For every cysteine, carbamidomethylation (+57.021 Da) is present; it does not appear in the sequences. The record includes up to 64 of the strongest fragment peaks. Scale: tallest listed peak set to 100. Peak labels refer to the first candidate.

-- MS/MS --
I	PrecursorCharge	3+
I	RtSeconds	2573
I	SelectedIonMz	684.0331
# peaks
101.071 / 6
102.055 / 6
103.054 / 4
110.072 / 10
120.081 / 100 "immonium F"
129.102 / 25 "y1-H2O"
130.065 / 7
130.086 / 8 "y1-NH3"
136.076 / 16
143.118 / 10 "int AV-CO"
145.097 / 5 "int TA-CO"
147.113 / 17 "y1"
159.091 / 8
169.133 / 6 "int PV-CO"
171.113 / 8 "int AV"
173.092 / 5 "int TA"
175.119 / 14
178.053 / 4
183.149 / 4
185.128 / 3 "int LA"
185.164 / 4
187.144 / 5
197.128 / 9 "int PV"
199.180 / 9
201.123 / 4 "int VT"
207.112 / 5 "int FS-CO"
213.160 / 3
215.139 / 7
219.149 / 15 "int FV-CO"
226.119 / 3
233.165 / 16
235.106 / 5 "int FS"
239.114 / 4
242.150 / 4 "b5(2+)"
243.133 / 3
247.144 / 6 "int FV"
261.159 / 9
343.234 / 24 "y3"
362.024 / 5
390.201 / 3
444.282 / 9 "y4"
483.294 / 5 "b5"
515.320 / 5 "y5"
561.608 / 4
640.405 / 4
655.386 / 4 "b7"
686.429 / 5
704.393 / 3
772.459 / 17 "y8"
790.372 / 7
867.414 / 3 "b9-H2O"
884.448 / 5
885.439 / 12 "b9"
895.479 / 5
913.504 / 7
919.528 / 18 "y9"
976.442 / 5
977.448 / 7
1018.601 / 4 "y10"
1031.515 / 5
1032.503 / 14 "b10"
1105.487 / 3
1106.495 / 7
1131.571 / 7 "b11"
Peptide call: KPSAVTAN(deam)DFVFSGLATPVK [0.95]
Formula: C94H148N22O29; Calculated monoisotopic mass: 2049.0783 Da; Explained intensity: 62%; Bond coverage: 10 of 19; Observed mass: 2049.077 Da

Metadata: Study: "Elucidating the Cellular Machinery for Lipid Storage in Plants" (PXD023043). Species sampled: Nicotiana benthamiana. The study searches for proteins that interact with lipid droplet biogenesis factors in plants. GFP-tagged Arabidopsis LDIP and SEIPIN1 (with or without co-expressed LEC2) or free GFP were transiently expressed in Nicotiana benthamiana leaves and captured on GFP-Trap beads, and co-purified proteins were identified by mass spectrometry. Leaf lysate GFP-Trap affinity capture, SDS elution, stacking-gel concentration, reduction/alkylation, in-gel trypsin digestion; nanoLC (EASY-nLC 1000, PepMap C18) MS/MS on Q Exactive. Sample details: material: leaf GFP affinity capture eluate; extract: GFP-Trap pull-down, in-gel trypsin digest. The enzyme used for digestion was trypsin. The instrument was Q Exactive.